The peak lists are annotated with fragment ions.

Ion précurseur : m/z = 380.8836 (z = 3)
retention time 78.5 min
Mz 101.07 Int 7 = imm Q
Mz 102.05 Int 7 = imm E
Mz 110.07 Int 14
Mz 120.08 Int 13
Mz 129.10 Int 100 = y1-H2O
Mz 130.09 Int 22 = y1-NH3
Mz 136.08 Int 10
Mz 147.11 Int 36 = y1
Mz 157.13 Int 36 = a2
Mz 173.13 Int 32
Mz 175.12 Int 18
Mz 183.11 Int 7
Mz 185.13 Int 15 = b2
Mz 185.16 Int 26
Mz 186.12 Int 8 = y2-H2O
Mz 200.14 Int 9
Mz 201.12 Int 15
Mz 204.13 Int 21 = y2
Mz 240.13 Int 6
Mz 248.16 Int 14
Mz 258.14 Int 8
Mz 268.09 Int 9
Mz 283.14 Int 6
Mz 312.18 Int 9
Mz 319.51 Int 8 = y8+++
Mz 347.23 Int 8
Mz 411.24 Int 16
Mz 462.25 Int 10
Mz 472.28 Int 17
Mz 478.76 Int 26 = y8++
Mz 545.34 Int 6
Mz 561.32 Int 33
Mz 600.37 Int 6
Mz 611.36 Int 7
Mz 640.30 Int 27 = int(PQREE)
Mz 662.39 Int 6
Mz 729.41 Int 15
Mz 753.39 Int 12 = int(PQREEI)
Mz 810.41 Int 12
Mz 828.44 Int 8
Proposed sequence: LAPQREEIGK
Match probability: 90%
Modifications: none
Molecular formula: C49H85N15O16
Monoisotopic mass: 1139.6299 Da
Precursor error: -0.8 ppm
Matched intensity: 49%
Backbone bonds with an ion: 3 of 9
Source protein: Ribosome biogenesis GTPase A (VC_A0528, Q9KM60)
Species: Vibrio cholerae
Precursor neutral mass: 1139.629 Da

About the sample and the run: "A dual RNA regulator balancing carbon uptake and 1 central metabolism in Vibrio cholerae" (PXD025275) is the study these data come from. Taxon: Vibrio cholerae O1 biovar El Tor str. N16961. Enzymatic digestion was performed using trypsin. Which instrument and fragmentation? Q Exactive Plus and HCD.